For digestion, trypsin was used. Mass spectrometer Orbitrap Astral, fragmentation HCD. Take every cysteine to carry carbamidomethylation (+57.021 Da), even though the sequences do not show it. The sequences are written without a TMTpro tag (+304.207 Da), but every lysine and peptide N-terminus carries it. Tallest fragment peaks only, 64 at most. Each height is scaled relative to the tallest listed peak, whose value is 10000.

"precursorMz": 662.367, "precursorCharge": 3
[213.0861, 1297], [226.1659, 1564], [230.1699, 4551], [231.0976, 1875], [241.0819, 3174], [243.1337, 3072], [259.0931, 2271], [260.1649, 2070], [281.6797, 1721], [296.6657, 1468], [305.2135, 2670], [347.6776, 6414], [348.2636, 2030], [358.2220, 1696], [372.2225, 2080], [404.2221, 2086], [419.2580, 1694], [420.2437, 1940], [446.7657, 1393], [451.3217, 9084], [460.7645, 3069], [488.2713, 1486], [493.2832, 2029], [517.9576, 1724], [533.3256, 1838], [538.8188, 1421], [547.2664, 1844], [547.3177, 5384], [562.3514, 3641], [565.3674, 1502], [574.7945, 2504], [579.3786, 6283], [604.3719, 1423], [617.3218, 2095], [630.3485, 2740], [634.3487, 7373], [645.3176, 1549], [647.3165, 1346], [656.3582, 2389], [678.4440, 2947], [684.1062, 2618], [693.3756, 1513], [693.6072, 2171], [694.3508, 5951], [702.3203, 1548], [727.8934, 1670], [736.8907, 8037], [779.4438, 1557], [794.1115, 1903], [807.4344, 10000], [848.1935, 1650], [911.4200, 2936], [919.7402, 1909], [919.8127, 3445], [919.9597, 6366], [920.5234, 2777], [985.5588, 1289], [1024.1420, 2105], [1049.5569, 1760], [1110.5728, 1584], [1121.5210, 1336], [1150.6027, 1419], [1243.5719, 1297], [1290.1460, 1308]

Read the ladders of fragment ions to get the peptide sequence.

In neutral form, the 3+ precursor at m/z 662.367 has a mass of 1984.079 Da.

For the y series, read from the C-terminus and start from water plus a proton (19.018):
y1 451.3217: +432.3039 = K(+304.21)
y2 579.3786: +128.0569 = Q
y3 678.4440: +99.0654 = V
The whole peptide (MH+) lies 1306.64 above the last y ion, matching unidentified residues

Reading from the N-terminal end, the b series starts at a proton (1.007):
b1 419.2580: +418.2507 = N with the terminal +304.21
b2 547.3177: +128.0597 = Q
b3 694.3508: +147.0331 = M(+15.99)
b4 807.4344: +113.0836 = L/I
b5 920.5234: +113.0890 = L/I
b6 1049.5569: +129.0335 = E

Across the two ladders, b 1049.5569 to the complement of y 678.4440: 258.09 = perhaps E + E

Reading, N- to C-terminus: NQM(+15.99)LLE<gap 258.09>VQK (unresolved stretches are given as masses). Any L could be I.

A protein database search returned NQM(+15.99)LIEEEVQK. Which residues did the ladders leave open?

258.09 = EE (calculated 258.085)
The whole peptide comes to 1984.080 Da, against 1984.079 measured.

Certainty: 99%
Fragment ions: 226.1659: y1++, 281.6797: y2-NH3++, 305.2135: cleaved tag, 419.2580: b1, 451.3217: y1, 547.3177: b2, 562.3514: y2-NH3, 579.3786: y2, 656.3582: parent-H2O+++, 678.4440: y3, 694.3508: b3, 779.4438: a4, 807.4344: b4, 920.5234: b5, 985.5588: b6-CH4SO, 1049.5569: b6